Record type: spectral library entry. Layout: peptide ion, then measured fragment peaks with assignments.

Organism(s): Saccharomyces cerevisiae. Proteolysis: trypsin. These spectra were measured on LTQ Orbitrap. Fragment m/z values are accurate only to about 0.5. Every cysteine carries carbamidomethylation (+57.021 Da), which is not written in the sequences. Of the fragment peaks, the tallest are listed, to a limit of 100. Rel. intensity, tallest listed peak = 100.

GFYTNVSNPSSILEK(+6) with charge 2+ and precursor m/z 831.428
395.39	9	y3
422.30	6	?
479.40	18	?
508.44	6	y4
531.39	5	?
548.47	15	?
565.39	5	b5-H2O
595.53	6	y5
633.35	14	?
642.50	28	?
643.48	10	?
644.55	4	?
647.44	10	?
649.69	6	?
650.42	15	?
664.22	14	?
665.46	31	b6-NH3 or y6-NH3
666.75	4	?
667.46	13	?
682.39	40	b6 or y6
697.95	6	?
706.67	4	?
720.65	6	?
729.30	11	?
740.82	5	?
743.51	47	?
744.52	18	?
752.49	7	b7-NH3
758.73	9	?
769.51	12	b7
774.50	6	?
777.03	4	?
778.66	14	?
779.53	75	y7
780.52	4	y7 isotope
781.50	16	?
782.47	4	?
786.59	5	?
787.57	5	?
788.69	4	?
794.77	5	?
795.56	4	?
798.59	14	?
799.68	6	?
800.64	6	?
804.20	8	?
805.70	4	?
807.77	10	?
809.18	11	?
810.22	6	?
812.05	20	?
812.83	43	?
813.66	76	?
814.58	14	?
815.70	33	?
816.99	12	?
818.16	9	?
818.84	12	?
820.27	8	?
821.78	70	?
822.69	30	?
848.43	6	?
862.56	39	?
863.61	20	?
864.53	5	?
865.41	17	b8-H2O
866.45	14	?
873.23	4	?
883.56	27	b8
884.63	5	b8 isotope
893.59	28	y8
899.74	5	?
900.57	18	?
917.57	8	?
962.60	5	?
977.56	6	?
979.70	19	?
980.69	100	y9
993.59	57	?
994.70	28	?
995.79	12	?
1001.05	4	?
1018.61	7	?
1019.81	4	?
1067.37	4	b10
1079.65	21	y10
1112.64	39	?
1113.60	21	?
1114.49	6	?
1163.61	4	?
1183.67	6	?
1184.68	5	?
1193.76	14	y11
1238.40	4	?
1249.71	4	b12-H2O
1267.64	11	b12
1294.83	7	y12
1411.74	9	?
1412.71	4	?
1515.86	11	?
Certainty: 0.99

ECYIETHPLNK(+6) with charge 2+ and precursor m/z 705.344
261.24	1	?
290.14	1	?
345.38	1	?
435.12	3	b3-H2O
453.27	1	?
476.36	2	?
477.39	9	y4
542.42	13	?
548.12	3	?
560.87	1	?
596.72	2	?
601.58	3	?
614.52	3	y5
629.33	8	b10++
631.85	1	?
632.57	2	?
633.59	2	?
641.04	2	y10++
650.69	3	?
651.54	1	?
656.22	1	?
658.23	3	?
659.18	1	?
660.32	3	?
664.22	2	?
665.58	2	?
666.75	2	?
668.41	4	?
669.22	7	?
670.29	1	?
671.39	4	?
672.55	4	?
673.44	3	?
674.88	7	?
676.26	5	?
677.54	5	?
678.53	4	?
679.90	3	?
681.06	4	?
682.15	8	?
683.24	7	?
684.30	5	?
685.38	5	?
686.65	22	?
687.57	19	?
688.63	2	?
689.29	8	?
690.23	13	?
690.90	3	?
691.90	13	?
692.87	15	?
693.78	12	?
694.67	8	?
696.20	100	precursor-H2O++
697.16	6	?
715.34	2	?
717.34	1	?
722.05	2	?
728.50	2	?
762.15	3	?
763.28	2	?
773.93	1	?
778.34	1	?
781.51	4	?
783.45	1	?
808.96	2	?
814.14	1	?
826.49	1	?
832.36	3	?
844.54	7	y7
850.35	3	?
868.34	5	?
897.43	1	?
915.26	4	?
919.08	2	?
933.46	5	b7
957.55	4	y8
962.15	1	?
990.69	2	?
1120.15	1	?
1120.81	3	y9
1149.69	1	?
1245.59	1	?
Certainty: 0.99